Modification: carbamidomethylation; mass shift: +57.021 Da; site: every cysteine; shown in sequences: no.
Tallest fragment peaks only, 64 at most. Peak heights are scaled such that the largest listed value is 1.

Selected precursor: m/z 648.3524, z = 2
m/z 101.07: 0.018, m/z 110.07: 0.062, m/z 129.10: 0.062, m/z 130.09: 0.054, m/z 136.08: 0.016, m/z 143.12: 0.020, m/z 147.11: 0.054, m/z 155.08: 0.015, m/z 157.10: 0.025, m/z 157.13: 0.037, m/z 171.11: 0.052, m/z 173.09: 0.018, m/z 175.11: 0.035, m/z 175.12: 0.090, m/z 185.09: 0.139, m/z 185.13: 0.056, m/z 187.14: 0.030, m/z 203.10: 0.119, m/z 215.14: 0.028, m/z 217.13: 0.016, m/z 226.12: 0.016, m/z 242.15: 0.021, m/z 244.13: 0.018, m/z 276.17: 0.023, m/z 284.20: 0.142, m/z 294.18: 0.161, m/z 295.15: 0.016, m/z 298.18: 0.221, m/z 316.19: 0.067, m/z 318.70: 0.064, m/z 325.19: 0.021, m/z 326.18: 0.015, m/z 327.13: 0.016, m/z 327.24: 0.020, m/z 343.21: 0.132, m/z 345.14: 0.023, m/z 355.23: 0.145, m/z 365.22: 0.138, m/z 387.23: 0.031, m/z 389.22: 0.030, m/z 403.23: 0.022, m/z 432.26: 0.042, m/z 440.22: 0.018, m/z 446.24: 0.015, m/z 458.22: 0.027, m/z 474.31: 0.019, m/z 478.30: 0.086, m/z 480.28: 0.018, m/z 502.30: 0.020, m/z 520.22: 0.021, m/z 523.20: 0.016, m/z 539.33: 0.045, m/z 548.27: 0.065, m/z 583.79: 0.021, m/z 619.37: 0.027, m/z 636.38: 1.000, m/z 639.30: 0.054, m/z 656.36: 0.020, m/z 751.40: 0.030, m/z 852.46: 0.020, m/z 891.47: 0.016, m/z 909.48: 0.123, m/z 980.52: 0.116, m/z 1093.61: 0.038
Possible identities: {"TTLAGTDPPVPAR": "almost certain"}
Formula: C56H94N16O19 | Precursor error: +1.6 ppm | Explained intensity: 68% | Backbone bonds with an ion: 9 of 12 | From protein: Uncharacterized protein (FRAAL1562, Q0RQF8) | Position in protein: 126-138 | Species: Frankia alni | Residues whose order the peaks leave open: P9-V10, P11-A12
Peak identities: 636.38 = y6; 298.18 = b3-H2O; 294.18 = int. PPV; 185.09 = b2-H2O; 365.22 = int. PVPA; 343.21 = y3; 909.48 = y9; 203.10 = b2; 980.52 = y10; 175.12 = y1; 316.19 = b3; 318.70 = y6(2+); 185.13 = int. LA; 539.33 = y5; 1093.61 = y11; 157.13 = int. LA-CO; 175.11 = a2; 387.23 = b4; 187.14 = int. TL-CO; 751.40 = y7; 215.14 = int. TL; 345.14 = int. AGTD; 242.15 = int. LAG; 852.46 = y8; 891.47 = y9-H2O; 446.24 = y9-H2O(2+); 326.18 = y3-NH3

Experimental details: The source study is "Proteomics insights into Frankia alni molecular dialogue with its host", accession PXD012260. The analysed material came from Frankia alni ACN14a. Sample details: strain: ACN14a. Protein digestion was performed with trypsin. Data acquired on Q Exactive.